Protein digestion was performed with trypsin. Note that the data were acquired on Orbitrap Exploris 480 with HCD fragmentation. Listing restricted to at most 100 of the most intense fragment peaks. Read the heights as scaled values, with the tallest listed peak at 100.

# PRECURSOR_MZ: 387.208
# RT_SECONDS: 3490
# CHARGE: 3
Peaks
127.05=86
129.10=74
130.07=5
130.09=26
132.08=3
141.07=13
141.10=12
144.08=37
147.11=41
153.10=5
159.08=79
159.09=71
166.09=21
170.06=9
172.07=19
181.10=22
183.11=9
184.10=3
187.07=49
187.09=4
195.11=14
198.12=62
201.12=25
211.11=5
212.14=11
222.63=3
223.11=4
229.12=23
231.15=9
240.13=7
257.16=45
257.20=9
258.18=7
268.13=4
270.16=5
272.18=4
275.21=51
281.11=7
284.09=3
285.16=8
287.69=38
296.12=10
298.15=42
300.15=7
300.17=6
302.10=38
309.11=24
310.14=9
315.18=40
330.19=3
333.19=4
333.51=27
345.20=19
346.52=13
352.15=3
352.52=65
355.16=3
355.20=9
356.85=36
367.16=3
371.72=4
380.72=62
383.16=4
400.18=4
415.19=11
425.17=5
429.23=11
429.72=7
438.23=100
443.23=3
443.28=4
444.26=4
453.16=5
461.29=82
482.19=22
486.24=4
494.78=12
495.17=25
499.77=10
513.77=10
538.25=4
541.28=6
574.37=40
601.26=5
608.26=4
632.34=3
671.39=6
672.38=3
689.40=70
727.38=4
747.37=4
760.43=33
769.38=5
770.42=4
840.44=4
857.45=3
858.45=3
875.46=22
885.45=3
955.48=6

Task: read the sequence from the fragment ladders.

Precursor record: m/z 387.208 | charge 3+ | neutral mass 1158.602 Da.

y series, reading in from the C-terminus, initial value water plus a proton (19.018):
y1 147.11: +128.09 = K
y2 275.21: +128.10 = K
y3 461.29: +186.08 = W
y4 574.37: +113.08 = L/I
y5 689.40: +115.03 = D
y6 760.43: +71.03 = A
y7 875.46: +115.03 = D
The last y ion falls 284.15 short of MH+, which corresponds to a mass that would fit Q + R

b ions in order from the N-terminus, measured from a proton (1.007):
b1 172.07: +171.06 = N with the terminal +57.02
b2 285.16: +113.09 = L/I
b3 400.18: +115.02 = D

With a calculated mass of 1158.603 Da, [Carbamidomethyl]-NLDADIWKK is the matched peptide. Telling L from I takes more than these masses.

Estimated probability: 0.90
Peak labels: 129.10 is y1-H2O, 130.09 is y1-NH3, 144.08 is a1, 147.11 is y1, 159.08 is int DA-CO, 159.09 is imm. W, 172.07 is b1, 187.07 is int DA, 201.12 is int LD-CO, 222.63 is y3-NH3++, 229.12 is int LD, 231.15 is y3++, 257.16 is a2, 257.20 is y2-H2O, 258.18 is y2-NH3, 268.13 is b2-NH3, 272.18 is int IW-CO, 275.21 is y2, 285.16 is b2, 287.69 is y4++, 300.17 is int IW, 302.10 is int DAD, 315.18 is int WK, 330.19 is y8+++, 345.20 is y5++, 371.72 is y6-H2O++, 380.72 is y6++, 383.16 is b3-NH3, 400.18 is b3, 415.19 is int LDAD, 429.23 is y7-H2O++, 429.72 is y7-NH3++, 438.23 is y7++, 443.28 is y3-H2O, 444.26 is y3-NH3, 461.29 is y3, 486.24 is int ADIW, 494.78 is y8++, 574.37 is y4, 671.39 is y5-H2O, 689.40 is y5, 760.43 is y6, 857.45 is y7-H2O, 858.45 is y7-H2O iso1, 875.46 is y7